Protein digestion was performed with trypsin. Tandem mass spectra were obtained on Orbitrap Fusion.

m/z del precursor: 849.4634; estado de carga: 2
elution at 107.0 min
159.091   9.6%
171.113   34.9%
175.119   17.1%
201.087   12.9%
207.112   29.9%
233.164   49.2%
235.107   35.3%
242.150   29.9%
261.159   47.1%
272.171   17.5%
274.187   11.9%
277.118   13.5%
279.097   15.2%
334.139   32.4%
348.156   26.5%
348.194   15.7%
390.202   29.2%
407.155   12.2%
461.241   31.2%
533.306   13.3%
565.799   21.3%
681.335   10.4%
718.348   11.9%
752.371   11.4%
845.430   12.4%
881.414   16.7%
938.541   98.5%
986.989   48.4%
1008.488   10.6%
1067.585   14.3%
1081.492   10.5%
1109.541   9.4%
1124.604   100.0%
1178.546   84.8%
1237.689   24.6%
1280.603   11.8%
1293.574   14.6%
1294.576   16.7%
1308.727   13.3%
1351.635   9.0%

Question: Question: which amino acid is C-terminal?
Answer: Arginine, symbol R.

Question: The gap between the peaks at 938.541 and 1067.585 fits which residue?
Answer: For a gap of 129.044, the match is glutamate (E), with residue mass 129.043.

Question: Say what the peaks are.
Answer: y1 175.119; y2 272.171; y9 938.541; y10 1067.585; y11 1124.604; y12 1237.689; y13 1308.727; b2 261.159; b3 390.202; b4 461.241; a2 233.164; internal EA 201.087; internal FE 277.118; internal FEA 348.156

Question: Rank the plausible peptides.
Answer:
1. LFEAIGEPLNTAGLPR (prob. 99%)
Probable second peptide in the scan: IGAYDPAEYWEEVR (2+), giving b2 171.113; b3 242.150; y2 274.187; y5 718.348; y6 881.414; y8 1081.492; y9 1178.546; y10 1293.574